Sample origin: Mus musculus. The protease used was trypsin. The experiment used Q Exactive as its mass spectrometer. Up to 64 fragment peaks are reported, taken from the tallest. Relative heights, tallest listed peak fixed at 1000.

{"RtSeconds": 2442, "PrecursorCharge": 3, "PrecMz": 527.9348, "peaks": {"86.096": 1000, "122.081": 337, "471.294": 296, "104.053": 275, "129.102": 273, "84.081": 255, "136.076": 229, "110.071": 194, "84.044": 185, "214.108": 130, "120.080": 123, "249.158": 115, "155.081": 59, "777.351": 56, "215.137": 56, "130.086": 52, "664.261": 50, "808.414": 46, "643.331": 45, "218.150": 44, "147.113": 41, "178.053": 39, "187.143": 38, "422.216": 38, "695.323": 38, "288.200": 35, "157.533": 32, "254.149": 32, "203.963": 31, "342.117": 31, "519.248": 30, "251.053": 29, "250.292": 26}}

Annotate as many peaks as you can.
147.113 (y1 +K); 218.150 (y2 +A); 471.294 (y5 +PGV); 422.216 (b4); 808.414 (b7 +IC(+57.02)L); 129.102 (y1-18); 130.086 (y1-17); 155.081 (int. PG); 254.149 (int. PGV); 84.081 (imm K-17); 86.096 (imm L/I); 104.053 (imm M); 110.071 (imm H)

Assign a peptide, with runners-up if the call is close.
GNIHIC(+57.02)LMGDPGVAK
Confidence: confident
Competing matches: none

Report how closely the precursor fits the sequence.
The theoretical m/z is 527.9340, which gives an error of +1.4 ppm.

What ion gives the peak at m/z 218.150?
mz=218.150; ion=y2; description=the last 2 residues (AK), charge 1+

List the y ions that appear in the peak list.
y1, y2 and y5.